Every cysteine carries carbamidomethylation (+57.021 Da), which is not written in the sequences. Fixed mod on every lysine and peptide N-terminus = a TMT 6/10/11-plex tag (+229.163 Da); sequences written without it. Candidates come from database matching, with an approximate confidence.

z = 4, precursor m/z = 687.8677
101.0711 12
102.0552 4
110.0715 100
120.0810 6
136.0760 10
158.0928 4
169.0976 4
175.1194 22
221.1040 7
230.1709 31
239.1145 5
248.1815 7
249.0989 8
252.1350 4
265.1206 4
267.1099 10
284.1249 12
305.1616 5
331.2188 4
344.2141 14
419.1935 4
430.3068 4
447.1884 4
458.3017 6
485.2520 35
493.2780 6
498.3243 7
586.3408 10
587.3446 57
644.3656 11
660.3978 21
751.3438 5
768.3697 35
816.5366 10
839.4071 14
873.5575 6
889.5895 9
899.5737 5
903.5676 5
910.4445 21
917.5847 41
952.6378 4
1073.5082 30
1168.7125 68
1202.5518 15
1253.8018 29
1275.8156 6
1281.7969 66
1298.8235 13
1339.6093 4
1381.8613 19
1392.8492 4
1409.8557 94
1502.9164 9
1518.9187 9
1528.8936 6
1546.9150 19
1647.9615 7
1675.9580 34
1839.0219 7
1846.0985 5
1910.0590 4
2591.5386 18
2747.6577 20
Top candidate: TQKTPPGLQHEYAAPADYFR [very strong, 99%]
Modified residues: only the fixed ones; Chemical formula: C120[13C]8H192N30[15N]2O35; Monoisotopic mass: 2747.4437 Da; Error: -0.7 ppm; Bonds covered: 13 of 19; Source protein: Nucleoporin p58/p45 (NUP58, Q9BVL2); Precursor neutral mass: 2747.442 Da
Ion assignments: immonium Q 101.0711 | immonium E 102.0552 | immonium H 110.0715 | immonium F 120.0810 | immonium Y 136.0760 | y1-NH3 158.0928 | internal-AP 169.0976 | y1 175.1194 | intact tag 230.1709 | internal-HE-CO 239.1145 | internal-HE-H2O 249.0989 | internal-PPG 252.1350 | internal-HE 267.1099 | internal-PAD 284.1249 | y2-NH3 305.1616 | b1 331.2188 | internal-PADY 447.1884 | y3 485.2520 | internal-PPGLQ 493.2780 | y6-NH3 751.3438 | y6 768.3697 | b3 816.5366 | y7 839.4071 | a4 889.5895 | b4-H2O 899.5737 | y8 910.4445 | b4 917.5847 | y9 1073.5082 | b7 1168.7125 | y10 1202.5518 | a8 1253.8018 | b8 1281.7969 | y11 1339.6093 | a9 1381.8613 | b9 1409.8557 | a10 1518.9187 | b10-H2O 1528.8936 | b10 1546.9150 | a11 1647.9615 | b11 1675.9580 | b12 1839.0219 | b13 1910.0590

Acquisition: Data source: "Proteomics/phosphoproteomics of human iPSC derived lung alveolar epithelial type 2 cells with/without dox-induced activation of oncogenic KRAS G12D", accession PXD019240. Taxon: Homo sapiens. Recorded for this sample: strain: iPSC line with NKX2-1 GFP and SFTPC tdTomato reporters; material: iPSC-derived alveolar epithelial type 2 cells; genotype: doxycycline-inducible KRAS G12D in AAVS1; extract: whole proteome; tmt mix: doxycycline vs vehicle. Proteins were subjected to digestion with trypsin. MS instrument: Q Exactive HF-X. Where isotope peaks gave a fragment's charge, it was converted to its singly charged m/z.